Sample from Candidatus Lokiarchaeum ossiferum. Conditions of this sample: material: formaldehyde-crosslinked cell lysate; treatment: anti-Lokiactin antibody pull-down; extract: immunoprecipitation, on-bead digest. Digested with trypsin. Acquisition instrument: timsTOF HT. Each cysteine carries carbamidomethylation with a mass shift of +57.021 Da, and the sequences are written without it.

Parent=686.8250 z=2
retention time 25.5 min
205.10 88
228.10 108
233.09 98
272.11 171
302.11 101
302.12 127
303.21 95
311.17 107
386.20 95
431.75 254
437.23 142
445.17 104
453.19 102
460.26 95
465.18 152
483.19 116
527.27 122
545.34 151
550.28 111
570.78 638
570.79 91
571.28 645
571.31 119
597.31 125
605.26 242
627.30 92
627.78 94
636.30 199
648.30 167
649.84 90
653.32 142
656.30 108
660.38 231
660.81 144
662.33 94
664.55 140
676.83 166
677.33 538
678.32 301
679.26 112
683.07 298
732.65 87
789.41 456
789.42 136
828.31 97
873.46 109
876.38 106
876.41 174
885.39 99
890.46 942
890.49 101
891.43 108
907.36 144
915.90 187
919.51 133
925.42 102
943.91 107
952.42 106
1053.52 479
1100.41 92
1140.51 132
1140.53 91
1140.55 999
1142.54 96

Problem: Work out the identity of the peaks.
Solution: 205.10 = a2, 233.09 = b2, 302.12 = b3-H2O, 303.21 = y2, 386.20 = y6-H2O^2, 465.18 = b4-H2O, 483.19 = b4, 527.27 = y8^2, 545.34 = y4, 570.78 = y9^2, 571.28 = y9^2 13C, 605.26 = b10-NH3^2, 627.30 = y10-H2O^2, 627.78 = y10-NH3^2, 636.30 = y10^2, 660.38 = y5, 678.32 = prec-NH3^2, 789.41 = y6, 828.31 = b7, 890.46 = y7, 1053.52 = y8, 1140.55 = y9

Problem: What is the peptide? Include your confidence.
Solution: TMSYTEDELRK
Confidence: secure, 99%